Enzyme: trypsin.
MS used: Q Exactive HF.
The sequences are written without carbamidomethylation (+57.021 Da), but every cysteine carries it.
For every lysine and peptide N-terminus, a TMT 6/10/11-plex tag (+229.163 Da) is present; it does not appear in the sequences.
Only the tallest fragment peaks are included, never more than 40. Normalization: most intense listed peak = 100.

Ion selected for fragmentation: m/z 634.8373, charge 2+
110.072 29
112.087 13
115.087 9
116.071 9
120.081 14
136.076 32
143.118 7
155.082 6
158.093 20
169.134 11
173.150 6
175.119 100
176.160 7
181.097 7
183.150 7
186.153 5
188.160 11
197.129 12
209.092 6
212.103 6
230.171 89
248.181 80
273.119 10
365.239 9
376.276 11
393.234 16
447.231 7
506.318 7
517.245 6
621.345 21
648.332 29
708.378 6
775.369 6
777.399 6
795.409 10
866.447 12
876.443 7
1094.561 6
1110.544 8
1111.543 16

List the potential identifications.
YLDSSALDR - firm

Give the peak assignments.
112.087 = immonium R-NH3; 136.076 = immonium Y; 158.093 = y1-NH3; 175.119 = y1; 230.171 = cleaved tag; 273.119 = y2-NH3; 365.239 = a1; 393.234 = b1; 506.318 = b2; 621.345 = b3; 648.332 = y6; 708.378 = b4; 777.399 = b5-H2O; 795.409 = b5; 866.447 = b6; 876.443 = y8; 1094.561 = b8

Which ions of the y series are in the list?
y1, y6 and y8.

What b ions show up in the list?
b1, b2, b3, b4, b5, b6 and b8.

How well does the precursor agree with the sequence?
The computed m/z is 634.8378; the error is therefore -0.8 ppm.